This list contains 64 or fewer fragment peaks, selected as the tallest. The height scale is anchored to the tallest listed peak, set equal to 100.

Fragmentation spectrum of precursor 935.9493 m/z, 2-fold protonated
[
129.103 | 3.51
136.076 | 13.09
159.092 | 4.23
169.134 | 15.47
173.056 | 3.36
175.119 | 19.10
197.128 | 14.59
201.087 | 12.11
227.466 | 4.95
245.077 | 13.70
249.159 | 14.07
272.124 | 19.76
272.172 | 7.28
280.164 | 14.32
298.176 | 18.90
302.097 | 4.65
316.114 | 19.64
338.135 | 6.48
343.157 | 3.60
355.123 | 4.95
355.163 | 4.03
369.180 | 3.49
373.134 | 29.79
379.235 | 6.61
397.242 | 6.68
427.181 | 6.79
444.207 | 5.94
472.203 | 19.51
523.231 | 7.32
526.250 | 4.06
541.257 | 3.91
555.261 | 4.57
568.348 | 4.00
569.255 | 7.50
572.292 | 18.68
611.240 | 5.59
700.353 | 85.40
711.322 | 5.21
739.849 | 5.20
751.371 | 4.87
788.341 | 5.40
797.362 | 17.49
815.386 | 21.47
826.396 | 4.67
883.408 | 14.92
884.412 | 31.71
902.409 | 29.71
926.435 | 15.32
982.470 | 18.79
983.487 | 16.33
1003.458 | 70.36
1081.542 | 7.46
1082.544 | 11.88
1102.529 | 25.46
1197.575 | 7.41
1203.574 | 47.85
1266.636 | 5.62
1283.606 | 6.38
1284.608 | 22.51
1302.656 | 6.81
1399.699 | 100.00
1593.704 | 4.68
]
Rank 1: VGDEAPVTVTSN(+0.98)GAPGGWR
Confidence: 98%
Formula: C80H123N23O29
Calculated mass: 1869.8857 Da
Mass error: -0.9 ppm
Matched intensity: 68%
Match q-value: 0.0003
Source protein: DUF4340 domain-containing protein (MXAN_0446, Q1DF57)
Residues: 196-214
Protein's organism: Myxococcus xanthus
Precursor neutral mass: 1869.884 Da
Residues the ladder does not order: V1-D3, E4-A5, G13-A14, P15-W18
Fragment matches:
129.103	a(2)
159.092	Imm-W
169.134	internal PV-CO
173.056	internal GD
175.119	y(1)
197.128	internal PV
201.087	internal EA
245.077	internal DE
272.124	b(3)
280.164	internal PVT-H2O
298.176	internal PVT
302.097	internal GDE
316.114	internal DEA
373.134	internal GDEA
397.242	internal PVTV
444.207	a(5)
472.203	b(5)
541.257	a(6)
555.261	y(5)-NH3
569.255	b(6)
572.292	y(5)
700.353	y(7)
815.386	y(8)
902.409	y(9)
1003.458	y(10)
1102.529	y(11)
1203.574	y(12)
1302.656	y(13)
1399.699	y(14)

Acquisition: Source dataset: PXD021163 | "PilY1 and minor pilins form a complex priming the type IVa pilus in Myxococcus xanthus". The analysed material came from Myxococcus xanthus DK 1622. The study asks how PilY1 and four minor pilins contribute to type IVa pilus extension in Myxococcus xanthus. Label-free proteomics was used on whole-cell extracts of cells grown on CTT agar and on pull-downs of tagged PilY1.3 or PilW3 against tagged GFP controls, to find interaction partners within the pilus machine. The protease used was trypsin. The instrument used was Q Exactive.